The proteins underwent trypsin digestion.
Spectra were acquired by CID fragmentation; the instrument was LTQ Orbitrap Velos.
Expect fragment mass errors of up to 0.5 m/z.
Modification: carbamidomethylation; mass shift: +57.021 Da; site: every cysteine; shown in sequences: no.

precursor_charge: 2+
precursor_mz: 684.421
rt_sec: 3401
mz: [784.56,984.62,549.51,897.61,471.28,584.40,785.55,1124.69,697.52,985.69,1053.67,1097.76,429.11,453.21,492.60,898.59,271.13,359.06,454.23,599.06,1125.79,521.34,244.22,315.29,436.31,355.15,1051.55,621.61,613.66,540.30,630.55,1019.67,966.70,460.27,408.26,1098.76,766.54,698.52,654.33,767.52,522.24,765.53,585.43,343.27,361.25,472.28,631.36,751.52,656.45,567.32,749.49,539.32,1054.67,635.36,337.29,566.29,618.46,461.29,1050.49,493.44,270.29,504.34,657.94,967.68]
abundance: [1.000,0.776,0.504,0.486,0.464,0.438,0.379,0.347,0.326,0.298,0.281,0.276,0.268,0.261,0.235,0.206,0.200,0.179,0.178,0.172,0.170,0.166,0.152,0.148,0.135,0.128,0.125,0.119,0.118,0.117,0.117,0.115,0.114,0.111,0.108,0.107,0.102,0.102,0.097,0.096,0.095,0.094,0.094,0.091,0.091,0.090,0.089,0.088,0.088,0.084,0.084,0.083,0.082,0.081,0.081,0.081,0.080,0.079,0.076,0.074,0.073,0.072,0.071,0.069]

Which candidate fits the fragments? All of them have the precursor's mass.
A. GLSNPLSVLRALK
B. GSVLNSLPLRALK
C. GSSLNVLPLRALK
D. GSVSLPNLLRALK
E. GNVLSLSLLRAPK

Answer E: GNVLSLSLLRAPK.

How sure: 99%
Fragment annotation: y2 244.22; y3 315.29; y6 697.52; y7 784.56; y8 897.61; y9 984.62; y10 1097.76; y10++ 549.51; y11++ 599.06; b3 271.13; b10 1053.67; b11 1124.69; b5-H2O 453.21; b7-NH3 654.33; b5 or y4 471.28; b6-NH3 or y5-NH3 567.32; y5 or b6 584.40; y7-H2O or b8-H2O 766.54; y6 isotope 698.52; y7 isotope 785.55; y8 isotope 898.59; y9 isotope 985.69; b10 isotope 1054.67; y10 isotope 1098.76; b11 isotope 1125.79